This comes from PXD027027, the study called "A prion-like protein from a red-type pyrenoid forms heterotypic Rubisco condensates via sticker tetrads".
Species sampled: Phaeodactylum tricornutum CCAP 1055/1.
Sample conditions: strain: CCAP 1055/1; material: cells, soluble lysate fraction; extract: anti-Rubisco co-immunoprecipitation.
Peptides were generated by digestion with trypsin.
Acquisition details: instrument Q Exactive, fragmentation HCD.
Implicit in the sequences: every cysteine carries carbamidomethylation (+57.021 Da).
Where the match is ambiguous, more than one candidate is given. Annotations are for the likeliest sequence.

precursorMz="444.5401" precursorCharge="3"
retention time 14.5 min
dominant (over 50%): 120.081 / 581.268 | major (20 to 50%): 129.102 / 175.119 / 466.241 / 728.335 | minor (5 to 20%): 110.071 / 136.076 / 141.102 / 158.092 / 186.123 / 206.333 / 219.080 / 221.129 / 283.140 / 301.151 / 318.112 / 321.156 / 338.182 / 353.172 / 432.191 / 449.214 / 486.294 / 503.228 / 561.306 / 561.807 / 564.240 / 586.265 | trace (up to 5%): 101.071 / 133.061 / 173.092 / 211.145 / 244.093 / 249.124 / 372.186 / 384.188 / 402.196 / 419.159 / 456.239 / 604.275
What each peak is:
mz,ion
175.119,y1 +R
338.182,y2 +Y
466.241,y3 +Q
581.268,y4 +D
728.335,y5 +F
186.123,b2 +GK
301.151,b3 +D
432.191,b4 +M
503.228,b5 +A
604.275,b6 +T
158.092,y1-17
321.156,y2-17
449.214,y3-17
564.240,y4-17
283.140,b3-18
586.265,b6-18
173.092,internal AT
221.129,internal TF-28
244.093,internal DQ
249.124,internal TF
318.112,internal DMA
419.159,internal DMAT
101.071,imm Q
120.081,imm F
136.076,imm Y
Candidate: GKDMATFDQYR (high)
PTMs: none | Molecular formula: C57H86N16O19S | Theoretical neutral mass: 1330.5976 Da | Organism: Phaeodactylum tricornutum | Order not shown by the fragments: G1-K2